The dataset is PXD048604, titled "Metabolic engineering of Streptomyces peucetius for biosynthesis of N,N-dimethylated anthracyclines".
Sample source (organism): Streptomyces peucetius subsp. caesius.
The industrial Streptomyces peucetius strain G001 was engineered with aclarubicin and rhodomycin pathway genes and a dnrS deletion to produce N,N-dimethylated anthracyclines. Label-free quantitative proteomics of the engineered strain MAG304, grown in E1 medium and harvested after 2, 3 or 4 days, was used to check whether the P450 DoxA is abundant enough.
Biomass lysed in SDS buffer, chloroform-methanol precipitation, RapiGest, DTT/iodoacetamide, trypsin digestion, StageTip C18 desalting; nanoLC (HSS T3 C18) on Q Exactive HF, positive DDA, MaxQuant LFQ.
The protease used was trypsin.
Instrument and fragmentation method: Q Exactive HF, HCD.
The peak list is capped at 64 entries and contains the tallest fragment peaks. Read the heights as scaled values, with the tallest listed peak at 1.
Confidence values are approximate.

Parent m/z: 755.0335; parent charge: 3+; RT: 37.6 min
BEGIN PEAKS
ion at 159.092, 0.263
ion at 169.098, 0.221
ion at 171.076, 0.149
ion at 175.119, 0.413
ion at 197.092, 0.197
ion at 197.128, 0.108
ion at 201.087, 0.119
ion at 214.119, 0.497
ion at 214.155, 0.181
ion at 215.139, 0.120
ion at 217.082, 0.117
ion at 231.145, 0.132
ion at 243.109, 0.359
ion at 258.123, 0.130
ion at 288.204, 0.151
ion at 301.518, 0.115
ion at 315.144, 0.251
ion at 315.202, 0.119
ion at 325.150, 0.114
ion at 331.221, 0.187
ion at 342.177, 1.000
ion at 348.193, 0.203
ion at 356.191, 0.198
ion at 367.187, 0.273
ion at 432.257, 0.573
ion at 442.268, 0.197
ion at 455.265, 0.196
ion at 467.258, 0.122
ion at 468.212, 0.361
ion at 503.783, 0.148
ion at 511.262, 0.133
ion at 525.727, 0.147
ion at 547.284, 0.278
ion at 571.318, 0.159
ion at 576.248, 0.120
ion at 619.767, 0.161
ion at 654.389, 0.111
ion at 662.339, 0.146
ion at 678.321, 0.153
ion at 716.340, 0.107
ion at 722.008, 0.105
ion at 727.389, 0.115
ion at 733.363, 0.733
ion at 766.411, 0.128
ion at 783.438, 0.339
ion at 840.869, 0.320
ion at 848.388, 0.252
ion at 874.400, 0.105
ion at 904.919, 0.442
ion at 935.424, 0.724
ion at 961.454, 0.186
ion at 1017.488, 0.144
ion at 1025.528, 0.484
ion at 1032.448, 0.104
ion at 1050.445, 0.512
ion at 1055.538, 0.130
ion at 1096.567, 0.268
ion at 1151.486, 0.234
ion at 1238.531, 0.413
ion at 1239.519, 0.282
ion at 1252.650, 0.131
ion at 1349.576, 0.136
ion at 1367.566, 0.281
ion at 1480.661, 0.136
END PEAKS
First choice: VNQIKAEIESTDSDWDREK, 0.99
PTMs: none | Calculated mass: 2262.0764 Da | Share of listed intensity explained: 68% | Cleavages seen: 16 of 18 | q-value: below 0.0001 | Source protein: Chaperonin GroEL (groL, A0ABY6IDB0) | Residues: 346-364 | Organism: Streptomyces peucetius | Neutral mass: 2262.079 Da | Order taken from the database: R17-K19
Fragment assignments:
BEGIN PEAKS
ion at 159.092, 0.263 [Imm-W]
ion at 169.098, 0.221 [?]
ion at 171.076, 0.149 [?]
ion at 175.119, 0.413 [?]
ion at 197.092, 0.197 [b2-NH3]
ion at 197.128, 0.108 [?]
ion at 201.087, 0.119 [internal AE]
ion at 214.119, 0.497 [b2]
ion at 214.155, 0.181 [?]
ion at 215.139, 0.120 [?]
ion at 217.082, 0.117 [internal ES]
ion at 231.145, 0.132 [?]
ion at 243.109, 0.359 [internal NQ]
ion at 258.123, 0.130 [?]
ion at 288.204, 0.151 [?]
ion at 301.518, 0.115 [?]
ion at 315.144, 0.251 [?]
ion at 315.202, 0.119 [?]
ion at 325.150, 0.114 [b3-NH3]
ion at 331.221, 0.187 [?]
ion at 342.177, 1.000 [b3]
ion at 348.193, 0.203 [?]
ion at 356.191, 0.198 [internal NQI]
ion at 367.187, 0.273 [y5^2]
ion at 432.257, 0.573 [y3]
ion at 442.268, 0.197 [internal IKAE]
ion at 455.265, 0.196 [b4]
ion at 467.258, 0.122 [?]
ion at 468.212, 0.361 [y7^2]
ion at 503.783, 0.148 [?]
ion at 511.262, 0.133 [?]
ion at 525.727, 0.147 [y8^2]
ion at 547.284, 0.278 [y4]
ion at 571.318, 0.159 [?]
ion at 576.248, 0.120 [y9^2]
ion at 619.767, 0.161 [y10^2]
ion at 654.389, 0.111 [b6]
ion at 662.339, 0.146 [?]
ion at 678.321, 0.153 [?]
ion at 716.340, 0.107 [y5-NH3]
ion at 722.008, 0.105 [y18^3]
ion at 727.389, 0.115 [?]
ion at 733.363, 0.733 [y5]
ion at 766.411, 0.128 [b7-NH3]
ion at 783.438, 0.339 [b7]
ion at 840.869, 0.320 [y14^2]
ion at 848.388, 0.252 [y6]
ion at 874.400, 0.105 [?]
ion at 904.919, 0.442 [y15^2]
ion at 935.424, 0.724 [y7]
ion at 961.454, 0.186 [y16^2]
ion at 1017.488, 0.144 [?]
ion at 1025.528, 0.484 [?]
ion at 1032.448, 0.104 [y8-H2O]
ion at 1050.445, 0.512 [y8]
ion at 1055.538, 0.130 [?]
ion at 1096.567, 0.268 [?]
ion at 1151.486, 0.234 [y9]
ion at 1238.531, 0.413 [y10]
ion at 1239.519, 0.282 [?]
ion at 1252.650, 0.131 [?]
ion at 1349.576, 0.136 [y11-H2O]
ion at 1367.566, 0.281 [y11]
ion at 1480.661, 0.136 [y12]
END PEAKS